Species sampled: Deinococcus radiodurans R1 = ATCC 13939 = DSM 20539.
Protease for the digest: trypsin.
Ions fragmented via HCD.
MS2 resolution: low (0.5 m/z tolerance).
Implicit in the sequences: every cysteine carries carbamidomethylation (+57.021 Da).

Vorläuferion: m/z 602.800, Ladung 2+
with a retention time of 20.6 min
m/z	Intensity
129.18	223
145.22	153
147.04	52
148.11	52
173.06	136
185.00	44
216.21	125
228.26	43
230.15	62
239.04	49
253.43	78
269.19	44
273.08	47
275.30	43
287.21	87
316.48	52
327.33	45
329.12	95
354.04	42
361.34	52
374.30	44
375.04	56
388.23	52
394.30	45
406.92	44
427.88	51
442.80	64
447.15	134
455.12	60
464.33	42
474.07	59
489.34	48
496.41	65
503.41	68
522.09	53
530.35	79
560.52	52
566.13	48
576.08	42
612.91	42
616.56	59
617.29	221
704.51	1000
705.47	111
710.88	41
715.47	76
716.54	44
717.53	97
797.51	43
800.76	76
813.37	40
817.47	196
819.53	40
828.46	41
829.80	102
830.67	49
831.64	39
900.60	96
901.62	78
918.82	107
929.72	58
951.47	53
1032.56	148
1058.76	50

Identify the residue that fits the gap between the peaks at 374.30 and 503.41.
Spacing 129.11 -> glutamate (E), residue mass 129.04.

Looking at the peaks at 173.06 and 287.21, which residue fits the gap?
The separation is 114.15, consistent with asparagine (N) at residue mass 114.04.

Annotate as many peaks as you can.
374.30 = y3 +AQR | 503.41 = y4 +E | 617.29 = y6 +GG | 704.51 = y7 +S | 817.47 = y8 +L | 1032.56 = y10 +NT | 173.06 = b2 +TA | 287.21 = b3 +N | 388.23 = b4 +T | 900.60 = y9-H2O | 269.19 = b3-H2O | 813.37 = b9-H2O | 145.22 = a2 | 705.47 = y7 isotope

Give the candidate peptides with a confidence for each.
TANTLSGGEAQR
How sure: 99%
Other candidates: none close

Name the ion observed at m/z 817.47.
Identity of m/z 817.47: y8 - the last 8 residues (LSGGEAQR), charge 1+.

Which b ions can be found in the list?
b2, b3 and b4.

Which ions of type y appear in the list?
y3, y4, y6, y7, y8 and y10.

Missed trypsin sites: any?
Count: 0.